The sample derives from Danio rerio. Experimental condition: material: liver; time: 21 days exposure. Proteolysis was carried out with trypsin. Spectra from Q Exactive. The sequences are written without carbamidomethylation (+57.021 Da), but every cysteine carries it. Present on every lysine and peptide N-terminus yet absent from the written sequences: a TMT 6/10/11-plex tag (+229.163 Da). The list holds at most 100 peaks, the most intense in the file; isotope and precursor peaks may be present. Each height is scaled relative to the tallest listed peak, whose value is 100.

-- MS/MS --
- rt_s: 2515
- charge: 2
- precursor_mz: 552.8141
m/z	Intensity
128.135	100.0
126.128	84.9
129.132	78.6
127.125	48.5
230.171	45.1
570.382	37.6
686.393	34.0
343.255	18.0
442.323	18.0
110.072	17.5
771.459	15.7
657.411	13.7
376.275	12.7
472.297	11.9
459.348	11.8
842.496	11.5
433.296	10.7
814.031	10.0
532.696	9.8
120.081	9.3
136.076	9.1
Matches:
#1 IVQSNAIM	firm
Modifications: only the fixed ones; Share of listed intensity explained: 78%; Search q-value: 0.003; Precursor neutral mass: 1103.614 Da; Order not shown by the fragments: I7-M8
Interpreted peaks:
343.255 → b1
442.323 → b2
570.382 → b3
657.411 → b4
771.459 → b5
842.496 → b6
230.171 → tag ion
126.128 → reporter ion
127.125 → reporter ion
128.135 → reporter ion
129.132 → reporter ion